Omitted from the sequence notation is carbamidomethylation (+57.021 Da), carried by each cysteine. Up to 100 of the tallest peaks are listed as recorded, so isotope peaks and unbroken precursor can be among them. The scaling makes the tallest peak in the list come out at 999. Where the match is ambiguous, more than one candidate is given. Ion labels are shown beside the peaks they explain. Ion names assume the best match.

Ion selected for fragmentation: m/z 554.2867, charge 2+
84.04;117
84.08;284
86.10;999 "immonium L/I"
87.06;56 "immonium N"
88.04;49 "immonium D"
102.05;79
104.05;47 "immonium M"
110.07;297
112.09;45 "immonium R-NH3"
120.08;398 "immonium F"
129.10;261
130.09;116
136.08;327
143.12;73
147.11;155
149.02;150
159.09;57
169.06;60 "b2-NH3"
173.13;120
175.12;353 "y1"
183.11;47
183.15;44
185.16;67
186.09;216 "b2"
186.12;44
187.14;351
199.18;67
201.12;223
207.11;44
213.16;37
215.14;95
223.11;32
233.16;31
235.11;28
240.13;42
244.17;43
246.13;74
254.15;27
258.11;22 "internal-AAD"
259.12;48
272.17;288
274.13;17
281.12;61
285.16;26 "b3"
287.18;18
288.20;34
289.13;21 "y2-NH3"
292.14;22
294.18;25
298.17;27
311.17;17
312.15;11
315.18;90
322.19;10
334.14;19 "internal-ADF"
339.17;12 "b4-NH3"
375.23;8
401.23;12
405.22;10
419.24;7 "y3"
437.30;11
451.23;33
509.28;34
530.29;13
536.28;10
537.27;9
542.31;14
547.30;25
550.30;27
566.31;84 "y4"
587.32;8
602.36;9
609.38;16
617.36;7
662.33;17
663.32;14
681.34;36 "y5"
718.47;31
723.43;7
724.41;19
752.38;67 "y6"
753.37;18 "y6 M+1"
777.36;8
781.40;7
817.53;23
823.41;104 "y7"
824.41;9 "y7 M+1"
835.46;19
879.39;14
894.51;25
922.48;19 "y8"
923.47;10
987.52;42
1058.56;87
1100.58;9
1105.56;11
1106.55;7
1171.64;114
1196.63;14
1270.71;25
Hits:
1. ANVAADFIMR [near certain]
Modifications: none
Chemical formula: C48H78N14O14S
Theoretical neutral mass: 1106.5543 Da
Error: +4.1 ppm
Explained intensity: 36%
Cleavages seen: 7 of 9
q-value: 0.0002
From protein: NEDD8-activating enzyme E1 catalytic subunit (G4LWD7)
Order not fixed by the main ion series: A1-N2, I8-M9

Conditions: Sample source (organism): Schistosoma mansoni. Sample conditions: material: male posterior third (back end); time: adult, 45 days after mouse infection; sex: male. Digestion of the proteins employed trypsin.